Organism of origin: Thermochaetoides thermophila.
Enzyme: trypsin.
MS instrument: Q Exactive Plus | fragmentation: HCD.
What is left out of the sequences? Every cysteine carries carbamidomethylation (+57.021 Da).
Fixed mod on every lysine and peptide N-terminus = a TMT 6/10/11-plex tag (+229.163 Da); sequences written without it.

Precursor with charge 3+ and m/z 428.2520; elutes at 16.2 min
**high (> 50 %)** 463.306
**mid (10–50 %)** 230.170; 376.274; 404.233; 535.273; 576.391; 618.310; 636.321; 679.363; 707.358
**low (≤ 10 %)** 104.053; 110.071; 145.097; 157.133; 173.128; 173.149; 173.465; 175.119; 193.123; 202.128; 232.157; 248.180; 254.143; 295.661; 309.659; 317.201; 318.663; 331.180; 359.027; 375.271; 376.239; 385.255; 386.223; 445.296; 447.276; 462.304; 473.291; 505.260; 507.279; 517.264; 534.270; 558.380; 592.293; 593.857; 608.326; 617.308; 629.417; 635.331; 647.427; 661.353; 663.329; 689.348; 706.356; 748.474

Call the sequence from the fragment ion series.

Since the precursor at m/z 428.2520 has charge 3+, its neutral mass is 1281.734 Da.

y series from the C-terminal end, starting value H2O + H+ (19.018):
y1 376.274: +357.256 = K(+229.16)
y2 463.306: +87.032 = S
y3 576.391: +113.085 = L/I
y4 647.427: +71.036 = A
y5 748.474: +101.047 = T
From the last y ion to the intact peptide (MH+): 534.27 = an open gap

b ladder, starting at 1.007 for a proton, read from the N-terminus:
b1 317.201: +316.194 = S with the terminal +229.16
b2 404.233: +87.032 = S
b3 535.273: +131.040 = M
b4 636.321: +101.048 = T
b5 707.358: +71.037 = A
Delta mass, final b ion to full peptide (MH+ minus water): 557.37 = an open gap

This spectrum was matched to SSMTALSK, which has a computed mass of 1281.737 Da. These steps cannot tell L from I.

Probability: 99%
Fragment matches: y2 at 463.306, b4 at 636.321, b5 at 707.358, b4-H2O at 618.310, b3 at 535.273, y1 at 376.274, y3 at 576.391, b2 at 404.233, whole tag at 230.170, a5 at 679.363, a4 at 608.326, b5-H2O at 689.348, a3 at 507.279, y4 at 647.427, imm(M) at 104.053, b1 at 317.201, y3-H2O at 558.380, a2 at 376.239, y2-H2O at 445.296, b3-H2O at 517.264, y4-H2O at 629.417, b2-H2O at 386.223, y2(2+) at 232.157, y5 at 748.474